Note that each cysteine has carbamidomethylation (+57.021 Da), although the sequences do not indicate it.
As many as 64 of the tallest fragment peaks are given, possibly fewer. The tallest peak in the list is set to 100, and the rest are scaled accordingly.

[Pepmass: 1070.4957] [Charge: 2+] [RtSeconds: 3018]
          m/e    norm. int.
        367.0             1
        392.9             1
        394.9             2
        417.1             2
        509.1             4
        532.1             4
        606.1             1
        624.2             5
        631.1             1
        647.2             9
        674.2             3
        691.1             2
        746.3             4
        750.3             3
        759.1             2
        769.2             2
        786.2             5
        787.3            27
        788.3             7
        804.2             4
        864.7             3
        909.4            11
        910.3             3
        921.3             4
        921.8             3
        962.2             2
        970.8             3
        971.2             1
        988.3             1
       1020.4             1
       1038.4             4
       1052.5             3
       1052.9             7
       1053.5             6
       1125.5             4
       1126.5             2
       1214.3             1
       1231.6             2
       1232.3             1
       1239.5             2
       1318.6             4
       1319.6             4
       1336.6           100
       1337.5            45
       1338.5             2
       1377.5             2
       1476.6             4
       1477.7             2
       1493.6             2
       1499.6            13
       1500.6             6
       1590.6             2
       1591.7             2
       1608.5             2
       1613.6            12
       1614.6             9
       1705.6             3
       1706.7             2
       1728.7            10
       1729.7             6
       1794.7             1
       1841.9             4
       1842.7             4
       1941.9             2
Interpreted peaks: y(4) 417.1; b(5)-H2O 509.1; y(5) 532.1; b(6)-NH3 624.2; y(6) 647.2; y(7) 746.3; y(13) 2+ 750.3; b(7)-H2O 786.2; b(7)-NH3 787.3; b(7)-NH3 M+1 788.3; b(7) 804.2; y(15) 2+ 864.7; y(8) 909.4; y(8) M+1 910.3; y(16) 2+ 921.3; y(17) 2+ 970.8; y(9)-H2O 1020.4; y(9) 1038.4; y(10) 1125.5; y(10) M+1 1126.5; b(11) 1231.6; y(11) 1239.5; y(12)-H2O 1318.6; y(12) 1336.6; y(12) M+1 1337.5; b(12)-NH3 1377.5; b(13)-NH3 1476.6; b(13)-NH3 M+1 1477.7; y(13) 1499.6; y(13) M+1 1500.6; b(14)-H2O 1590.6; b(14)-NH3 1591.7; y(14) 1613.6; y(14) M+1 1614.6; b(15)-H2O 1705.6; y(15) 1728.7; y(15) M+1 1729.7; b(16) 1794.7; y(16) 1841.9; y(16) M+1 1842.7
First choice: QAVIDNYPNSEYVDDAQAK, very high, 99%
Modified residues: none | Error: +0.6 ppm | Matched intensity: 86% | Cleavages seen: 15 of 18 | Stretches of unproven order: Q1-A2, Q17-K19

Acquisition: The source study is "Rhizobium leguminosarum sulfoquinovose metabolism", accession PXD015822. The sample material stems from Rhizobium cf. leguminosarum. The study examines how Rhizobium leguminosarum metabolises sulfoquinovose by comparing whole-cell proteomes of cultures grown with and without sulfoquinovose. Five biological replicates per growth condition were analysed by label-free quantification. The sample: material: whole cell lysate; treatment: sulfoquinovose. The enzyme used for digestion was trypsin. Acquisition details: instrument LTQ Orbitrap Elite, fragmentation CID. Expect fragment mass errors of up to 0.5 m/z.